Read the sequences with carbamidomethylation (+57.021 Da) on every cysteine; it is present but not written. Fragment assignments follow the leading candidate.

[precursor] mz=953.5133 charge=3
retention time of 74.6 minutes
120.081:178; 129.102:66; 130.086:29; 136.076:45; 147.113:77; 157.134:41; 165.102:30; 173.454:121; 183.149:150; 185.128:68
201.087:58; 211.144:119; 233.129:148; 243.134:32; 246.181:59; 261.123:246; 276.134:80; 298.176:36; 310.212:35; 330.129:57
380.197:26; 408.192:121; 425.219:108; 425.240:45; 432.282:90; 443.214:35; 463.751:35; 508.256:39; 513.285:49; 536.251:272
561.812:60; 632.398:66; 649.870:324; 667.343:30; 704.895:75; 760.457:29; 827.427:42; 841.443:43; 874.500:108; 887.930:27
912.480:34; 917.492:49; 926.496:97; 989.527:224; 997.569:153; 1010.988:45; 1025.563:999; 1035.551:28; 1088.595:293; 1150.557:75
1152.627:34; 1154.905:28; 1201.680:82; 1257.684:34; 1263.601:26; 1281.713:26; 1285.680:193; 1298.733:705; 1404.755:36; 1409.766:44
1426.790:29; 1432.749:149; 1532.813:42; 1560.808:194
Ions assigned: 147.113 -> y_1, 246.181 -> y_2, 432.282 -> y_4, 632.398 -> y_6, 760.457 -> y_7, 874.500 -> y_8, 989.527 -> y_9, 1088.595 -> y_10, 1201.680 -> y_11, 1298.733 -> y_12, 649.870 -> y_12^2, 1426.790 -> y_13, 917.492 -> y_16^2, 185.128 -> b_2, 827.427 -> b_7, 926.496 -> b_8, 463.751 -> b_8^2, 1025.563 -> b_9, 513.285 -> b_9^2, 561.812 -> b_10^2, 1285.680 -> b_11, 1432.749 -> b_12, 1560.808 -> b_13, 129.102 -> y_1-H2O, 130.086 -> y_1-NH3, 1281.713 -> y_12-NH3, 1409.766 -> y_13-NH3, 704.895 -> y_13-H2O^2, 157.134 -> a_2, 997.569 -> a_9, 1257.684 -> a_11, 1404.755 -> a_12, 1532.813 -> a_13, 183.149 -> internal PI-CO, 211.144 -> internal PI, 233.129 -> internal PY-CO, 243.134 -> internal LE, 261.123 -> internal PY, 276.134 -> internal FQ, 310.212 -> internal PIV, 408.192 -> internal PYF, 425.240 -> internal PIVD, 443.214 -> internal ALEE, 536.251 -> internal PYFQ, 667.343 -> internal PIVDNQ, 120.081 -> imm F, 136.076 -> imm Y
Putative peptide: LALEEDRVVPYFQPIVDNQSLSVVK
Estimated probability: 99%
Mods: none; Mass error: -1.6 ppm; Species: Sulfurospirillum multivorans; Observed mass: 2857.518 Da; Residues whose order the peaks leave open: L1-A2, L3-R7, S20-L21, S22-V23

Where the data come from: Species listed for the study: Sulfurospirillum multivorans and Sulfurospirillum cavolei NBRC 109482. Recorded for this sample: material: cells; extract: crude extract, short SDS gel cleanup. Proteins were cut into peptides with trypsin. Acquisition: HCD on Orbitrap Fusion.